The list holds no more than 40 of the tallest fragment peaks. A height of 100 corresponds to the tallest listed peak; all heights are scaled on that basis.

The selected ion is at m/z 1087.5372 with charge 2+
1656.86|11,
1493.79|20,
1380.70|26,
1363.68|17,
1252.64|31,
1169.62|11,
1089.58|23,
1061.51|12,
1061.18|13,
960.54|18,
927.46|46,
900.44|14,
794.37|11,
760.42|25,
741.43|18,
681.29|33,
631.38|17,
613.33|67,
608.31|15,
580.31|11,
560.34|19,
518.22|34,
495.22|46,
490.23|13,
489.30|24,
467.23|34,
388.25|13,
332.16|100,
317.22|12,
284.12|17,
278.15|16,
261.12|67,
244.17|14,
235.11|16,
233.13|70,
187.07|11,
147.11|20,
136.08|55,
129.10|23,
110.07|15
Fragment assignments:
| m/z | ion |
|---|---|
| 332.16 | int. PYA |
| 233.13 | int. PY-CO |
| 261.12 | int. PY |
| 136.08 | Y immonium |
| 495.22 | int. PYAY |
| 518.22 | b5 |
| 681.29 | b6 |
| 1252.64 | y12 |
| 1380.70 | y13 |
| 760.42 | y8 |
| 489.30 | y5 |
| 1089.58 | y11 |
| 129.10 | y1-H2O |
| 147.11 | y1 |
| 1493.79 | y14 |
| 560.34 | y6 |
| 960.54 | y10 |
| 284.12 | b3 |
| 631.38 | y7 |
| 1363.68 | y13-NH3 |
| 235.11 | int. YA |
| 608.31 | int. PYAYI |
| 388.25 | y4 |
| 490.23 | a5 |
| 317.22 | y3 |
| 1656.86 | y15 |
| 794.37 | b7 |
| 187.07 | b2 |
Potential peptides:
- GEPYAYIQYETVEAATAAVK | secure
Modifications: none | Cleavages seen: 15 of 19 | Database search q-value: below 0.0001 | Taxon: Drosophila melanogaster

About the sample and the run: Organism of origin: Drosophila melanogaster. The proteins were cleaved with trypsin. Acquisition details: instrument Q Exactive, fragmentation HCD.